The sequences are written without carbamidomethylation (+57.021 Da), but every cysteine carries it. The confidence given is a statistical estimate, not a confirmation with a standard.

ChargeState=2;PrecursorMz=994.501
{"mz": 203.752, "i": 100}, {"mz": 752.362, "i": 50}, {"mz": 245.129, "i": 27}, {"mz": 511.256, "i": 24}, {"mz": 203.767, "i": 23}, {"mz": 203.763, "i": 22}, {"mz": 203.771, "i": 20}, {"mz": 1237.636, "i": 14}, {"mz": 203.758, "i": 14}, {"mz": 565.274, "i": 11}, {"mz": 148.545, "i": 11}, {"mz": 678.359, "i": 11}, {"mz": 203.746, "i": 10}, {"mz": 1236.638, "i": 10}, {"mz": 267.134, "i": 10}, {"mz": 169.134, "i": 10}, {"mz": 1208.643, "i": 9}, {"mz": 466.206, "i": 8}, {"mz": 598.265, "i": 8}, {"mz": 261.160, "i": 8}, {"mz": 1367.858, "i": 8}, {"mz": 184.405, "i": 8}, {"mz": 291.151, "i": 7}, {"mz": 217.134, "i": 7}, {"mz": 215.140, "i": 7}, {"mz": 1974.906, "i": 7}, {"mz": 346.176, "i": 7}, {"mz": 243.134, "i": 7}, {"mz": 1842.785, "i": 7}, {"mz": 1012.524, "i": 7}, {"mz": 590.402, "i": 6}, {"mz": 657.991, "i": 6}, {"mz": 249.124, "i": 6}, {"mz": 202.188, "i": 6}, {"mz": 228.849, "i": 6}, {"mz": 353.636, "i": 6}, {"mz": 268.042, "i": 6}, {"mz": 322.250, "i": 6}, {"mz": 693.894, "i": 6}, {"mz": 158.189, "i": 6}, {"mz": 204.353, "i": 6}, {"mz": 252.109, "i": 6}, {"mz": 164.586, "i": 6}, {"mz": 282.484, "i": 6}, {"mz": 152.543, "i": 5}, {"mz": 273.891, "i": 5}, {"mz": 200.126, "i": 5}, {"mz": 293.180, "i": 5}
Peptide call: HNVDVLFGGTPVPGSPFTF [strong, 90%]
Modifications: none
Molecular formula: C94H134N22O26
Matched intensity: 29%
Backbone bonds with an ion: 7 of 18
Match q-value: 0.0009
Measured neutral mass: 1986.987 Da
Peptide ends: one end was not made by the enzyme
Residues whose order the peaks leave open: H1-N2, V3-D4, F7-V12, P13-S15, P16-F17, T18-F19
Peak identities:
{"mz": 203.752, "i": 100} = unassigned, {"mz": 752.362, "i": 50} = y(7), {"mz": 245.129, "i": 27} = unassigned, {"mz": 511.256, "i": 24} = y(4), {"mz": 203.767, "i": 23} = unassigned, {"mz": 203.763, "i": 22} = unassigned, {"mz": 203.771, "i": 20} = unassigned, {"mz": 1237.636, "i": 14} = b(12) 13C, {"mz": 203.758, "i": 14} = unassigned, {"mz": 565.274, "i": 11} = b(5), {"mz": 148.545, "i": 11} = unassigned, {"mz": 678.359, "i": 11} = b(6), {"mz": 203.746, "i": 10} = unassigned, {"mz": 1236.638, "i": 10} = b(12), {"mz": 267.134, "i": 10} = y(2), {"mz": 169.134, "i": 10} = unassigned, {"mz": 1208.643, "i": 9} = a(12), {"mz": 466.206, "i": 8} = b(4), {"mz": 598.265, "i": 8} = unassigned, {"mz": 261.160, "i": 8} = unassigned, {"mz": 1367.858, "i": 8} = unassigned, {"mz": 184.405, "i": 8} = unassigned, {"mz": 291.151, "i": 7} = unassigned, {"mz": 217.134, "i": 7} = unassigned, {"mz": 215.140, "i": 7} = unassigned, {"mz": 1974.906, "i": 7} = unassigned, {"mz": 346.176, "i": 7} = internal PFT, {"mz": 243.134, "i": 7} = unassigned, {"mz": 1842.785, "i": 7} = unassigned, {"mz": 1012.524, "i": 7} = unassigned, {"mz": 590.402, "i": 6} = unassigned, {"mz": 657.991, "i": 6} = unassigned, {"mz": 249.124, "i": 6} = y(2)-H2O, {"mz": 202.188, "i": 6} = unassigned, {"mz": 228.849, "i": 6} = unassigned, {"mz": 353.636, "i": 6} = unassigned, {"mz": 268.042, "i": 6} = unassigned, {"mz": 322.250, "i": 6} = unassigned, {"mz": 693.894, "i": 6} = unassigned, {"mz": 158.189, "i": 6} = unassigned, {"mz": 204.353, "i": 6} = unassigned, {"mz": 252.109, "i": 6} = b(2), {"mz": 164.586, "i": 6} = unassigned, {"mz": 282.484, "i": 6} = unassigned, {"mz": 152.543, "i": 5} = unassigned, {"mz": 273.891, "i": 5} = unassigned, {"mz": 200.126, "i": 5} = unassigned, {"mz": 293.180, "i": 5} = unassigned

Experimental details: Protein cleavage by trypsin. Instrument = Q Exactive.